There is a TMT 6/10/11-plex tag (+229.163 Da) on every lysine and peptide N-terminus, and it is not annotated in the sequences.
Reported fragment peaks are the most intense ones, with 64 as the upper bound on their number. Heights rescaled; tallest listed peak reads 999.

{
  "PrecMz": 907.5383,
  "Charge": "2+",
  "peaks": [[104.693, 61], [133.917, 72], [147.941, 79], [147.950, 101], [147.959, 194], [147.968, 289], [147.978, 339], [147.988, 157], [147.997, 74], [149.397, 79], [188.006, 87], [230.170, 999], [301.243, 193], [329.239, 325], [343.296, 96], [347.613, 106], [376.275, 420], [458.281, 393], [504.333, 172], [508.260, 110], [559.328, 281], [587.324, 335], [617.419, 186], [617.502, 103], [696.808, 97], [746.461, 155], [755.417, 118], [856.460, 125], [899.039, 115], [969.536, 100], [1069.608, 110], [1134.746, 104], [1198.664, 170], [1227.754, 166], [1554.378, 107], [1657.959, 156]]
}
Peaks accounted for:
376.275: y1 +K
504.333: y2 +Q
617.419: y3 +L
746.461: y4 +E
1227.754: y9
329.239: b1 +V
458.281: b2 +E
587.324: b3 +E
755.417: b5 +PA
856.460: b6 +T
969.536: b7 +L
301.243: a1
559.328: a3
230.170: tag ion
What it could be:
1. VEEPATLVELQK: 99%
Modified residues: only the fixed ones; Monoisotopic mass: 1813.0603 Da; Mass error: +1.0 ppm; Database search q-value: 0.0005

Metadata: Origin (species): Canis lupus familiaris. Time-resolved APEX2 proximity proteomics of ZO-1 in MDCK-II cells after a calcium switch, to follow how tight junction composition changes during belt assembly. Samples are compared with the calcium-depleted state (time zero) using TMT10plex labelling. Sample details: strain: MDCK-II. The protein sample was treated with trypsin for digestion. The peptides were measured on Orbitrap Fusion Lumos.